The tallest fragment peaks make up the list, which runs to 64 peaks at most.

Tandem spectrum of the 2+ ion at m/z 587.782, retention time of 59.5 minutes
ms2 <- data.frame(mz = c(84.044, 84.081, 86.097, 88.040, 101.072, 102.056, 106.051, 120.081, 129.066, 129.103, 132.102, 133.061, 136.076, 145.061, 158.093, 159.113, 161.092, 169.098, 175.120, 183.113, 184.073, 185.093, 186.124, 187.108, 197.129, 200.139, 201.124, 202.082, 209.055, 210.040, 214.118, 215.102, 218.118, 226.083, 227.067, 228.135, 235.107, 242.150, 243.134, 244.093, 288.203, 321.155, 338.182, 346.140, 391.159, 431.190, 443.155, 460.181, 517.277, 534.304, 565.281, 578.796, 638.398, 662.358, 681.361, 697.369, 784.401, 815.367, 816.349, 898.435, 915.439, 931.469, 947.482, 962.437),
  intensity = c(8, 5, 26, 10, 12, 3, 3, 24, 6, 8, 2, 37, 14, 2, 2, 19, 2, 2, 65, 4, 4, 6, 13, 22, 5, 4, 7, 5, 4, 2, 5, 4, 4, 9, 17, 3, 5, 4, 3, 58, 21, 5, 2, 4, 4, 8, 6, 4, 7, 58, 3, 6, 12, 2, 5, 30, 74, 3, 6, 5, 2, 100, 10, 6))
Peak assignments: 931.47 = y7, 784.40 = y6, 175.12 = y1, 534.30 = y4, 244.09 = b2, 697.37 = y5, 120.08 = Imm-F, 227.07 = b2-NH3, 136.08 = Imm-Y, 101.07 = Imm-Q, 88.04 = a1, 226.08 = b2-H2O, 84.04 = Imm-Q-NH3, 517.28 = y4-NH3, 235.11 = int FS, 197.13 = int PV, 321.16 = y2-NH3, 391.16 = b3, 460.18 = b4-H2O, 338.18 = y2, 158.09 = y1-NH3
Candidate peptides:
1) DQFSYPVYR	secure, 99%
Modifications: none
Calculated monoisotopic mass: 1173.5455 Da
Share of listed intensity explained: 62%
Bond coverage: 6 of 8
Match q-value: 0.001
Source protein: RCC1 and BTB domain-containing protein 1 (RCBTB1, Q8NDN9)
Protein positions: 414-422
Order not shown by the fragments: D1-Q2, P6-V7

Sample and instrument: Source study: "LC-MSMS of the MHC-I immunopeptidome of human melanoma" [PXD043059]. The biological material was derived from Homo sapiens. Experimental condition: extract: MHC class I immunoprecipitated peptides. Digestion enzyme: none used. Acquired on orbitrap.